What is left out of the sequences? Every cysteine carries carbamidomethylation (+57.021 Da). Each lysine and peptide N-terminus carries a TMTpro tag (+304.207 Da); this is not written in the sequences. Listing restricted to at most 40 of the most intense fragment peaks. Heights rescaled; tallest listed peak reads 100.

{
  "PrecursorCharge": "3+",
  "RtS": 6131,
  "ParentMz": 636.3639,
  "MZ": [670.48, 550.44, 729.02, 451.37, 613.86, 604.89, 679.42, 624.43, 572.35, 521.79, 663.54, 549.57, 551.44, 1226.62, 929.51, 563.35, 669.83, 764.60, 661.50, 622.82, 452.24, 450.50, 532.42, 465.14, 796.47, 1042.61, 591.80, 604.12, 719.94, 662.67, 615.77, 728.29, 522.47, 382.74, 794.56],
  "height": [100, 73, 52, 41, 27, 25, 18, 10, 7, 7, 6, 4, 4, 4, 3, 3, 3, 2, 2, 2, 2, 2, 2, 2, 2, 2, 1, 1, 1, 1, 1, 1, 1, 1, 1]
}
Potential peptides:
#1 VYSCDLTTLVK, probability 99%
Modifications: only the fixed ones; Molecular formula: C73[13C]14H145N15[15N]4O25S; Calculated mass: 1906.0731 Da; Precursor mass error: -1.7 ppm; Explained intensity: 85%; Bond coverage: 6 of 10; Protein: N-chimaerin (CHN1, P15882); Protein's organism: Homo sapiens; Residues whose order the peaks leave open: V1-D5
Peak identities:
451.37  y1
550.44  y2
663.54  y3
764.60  y4
929.51  b5
1042.61  b6
521.79  b6^2
572.35  b7^2
622.82  b8^2
679.42  b9^2
729.02  b10^2
563.35  b7-H2O^2
1226.62  b8-H2O
613.86  b8-H2O^2
670.48  b9-H2O^2
452.24  y1 M+1
551.44  y2 M+1

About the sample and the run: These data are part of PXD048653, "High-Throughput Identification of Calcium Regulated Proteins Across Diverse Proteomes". Taxon: Homo sapiens. Enzymatic digestion was performed using trypsin. Fragmentation was carried out by CID, with Orbitrap Eclipse as the instrument. Expect fragment mass errors of up to 0.5 m/z.